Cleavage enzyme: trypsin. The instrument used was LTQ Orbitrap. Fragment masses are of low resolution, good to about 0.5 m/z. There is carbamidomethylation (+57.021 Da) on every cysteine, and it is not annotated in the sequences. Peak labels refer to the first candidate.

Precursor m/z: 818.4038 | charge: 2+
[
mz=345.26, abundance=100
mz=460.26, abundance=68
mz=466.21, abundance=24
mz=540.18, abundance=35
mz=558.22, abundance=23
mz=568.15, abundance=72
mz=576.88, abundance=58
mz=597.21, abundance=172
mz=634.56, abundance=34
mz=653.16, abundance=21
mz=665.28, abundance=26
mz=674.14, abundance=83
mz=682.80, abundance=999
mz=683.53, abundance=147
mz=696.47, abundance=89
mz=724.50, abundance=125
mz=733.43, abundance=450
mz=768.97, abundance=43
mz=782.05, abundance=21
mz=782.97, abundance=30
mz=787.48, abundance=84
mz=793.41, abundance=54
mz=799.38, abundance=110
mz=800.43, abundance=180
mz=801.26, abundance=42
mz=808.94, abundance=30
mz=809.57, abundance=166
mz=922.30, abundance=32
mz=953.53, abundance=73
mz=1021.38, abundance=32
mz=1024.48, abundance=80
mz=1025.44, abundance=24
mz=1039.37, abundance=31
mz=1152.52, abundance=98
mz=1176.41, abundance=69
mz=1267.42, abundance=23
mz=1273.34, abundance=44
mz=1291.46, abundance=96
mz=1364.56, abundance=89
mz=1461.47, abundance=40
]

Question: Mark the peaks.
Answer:
345.26	y3 +GLR
460.26	y4 +D
597.21	y5 +H
696.47	y6 +V
953.53	y8 +QE
1024.48	y9 +A
1152.52	y10 +Q
576.88	y10^2
1267.42	y11 +D
634.56	y11^2
1364.56	y12 +P
682.80	y12^2
733.43	y13^2 +T
768.97	y14^2 +A
1039.37	b10
1176.41	b11 +H
1291.46	b12 +D
1461.47	b14 +GL
724.50	y13-H2O^2
466.21	b5-H2O
665.28	b7-H2O
793.41	b8-H2O
922.30	b9-H2O
1021.38	b10-H2O
809.57	parent-H2O^2
1025.44	y9 iso1

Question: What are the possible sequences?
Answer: VATPDQAQEVHDGLR (99%)

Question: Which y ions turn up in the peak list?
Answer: y3, y4, y5, y6, y8, y9, y10, y11, y12, y13 and y14.

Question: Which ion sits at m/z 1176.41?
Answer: What appears at m/z 1176.41 is b11, namely the first 11 residues (VATPDQAQEVH), charge 1+.

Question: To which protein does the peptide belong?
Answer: Triosephosphate isomerase, cytosolic (TPI, P48494), residues 176 to 190 (not unique: other genes encoding it, 1).